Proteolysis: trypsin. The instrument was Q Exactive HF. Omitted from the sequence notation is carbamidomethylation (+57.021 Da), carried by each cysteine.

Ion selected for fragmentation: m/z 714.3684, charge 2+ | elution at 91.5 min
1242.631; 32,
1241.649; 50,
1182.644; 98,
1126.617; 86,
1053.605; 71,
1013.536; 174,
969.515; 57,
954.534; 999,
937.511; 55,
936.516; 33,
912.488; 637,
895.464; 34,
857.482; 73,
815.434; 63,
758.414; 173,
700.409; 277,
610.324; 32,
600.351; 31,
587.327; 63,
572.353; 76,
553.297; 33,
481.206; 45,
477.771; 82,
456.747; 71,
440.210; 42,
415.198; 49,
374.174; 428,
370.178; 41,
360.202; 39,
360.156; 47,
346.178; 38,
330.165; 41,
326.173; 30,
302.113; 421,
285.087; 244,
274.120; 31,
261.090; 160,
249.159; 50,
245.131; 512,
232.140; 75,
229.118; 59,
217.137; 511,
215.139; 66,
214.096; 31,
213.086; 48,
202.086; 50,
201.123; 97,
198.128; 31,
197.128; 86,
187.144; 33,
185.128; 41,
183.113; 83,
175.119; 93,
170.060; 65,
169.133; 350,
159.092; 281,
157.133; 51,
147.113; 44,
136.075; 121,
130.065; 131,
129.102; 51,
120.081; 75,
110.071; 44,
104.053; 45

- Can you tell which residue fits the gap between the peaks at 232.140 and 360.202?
  The gap comes to 128.062. The residue that fits is glutamine (Q), residue mass 128.059.

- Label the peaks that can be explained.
  y(1) = 175.119, y(2) = 232.140, y(3) = 360.202, y(5) = 587.327, y(6) = 700.409, y(7) = 815.434, y(8) = 912.488, y(8)^2+ = 456.747, y(9) = 1013.536, y(10) = 1126.617, y(11) = 1241.649, b(2) = 302.113, b(3) = 415.198, y(8)-NH3 = 895.464, a(2) = 274.120, internal PDL = 326.173, internal DIT = 330.165, internal PDLN = 440.210, internal PDLNI = 553.297, immonium W = 159.092

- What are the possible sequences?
  WDITPDLNIQGR
Chance of being right: 0.99

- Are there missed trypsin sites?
  No missed sites.

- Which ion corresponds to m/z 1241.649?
  The signal at m/z 1241.649 is annotated y(11): the last 11 residues (DITPDLNIQGR), charge 1+.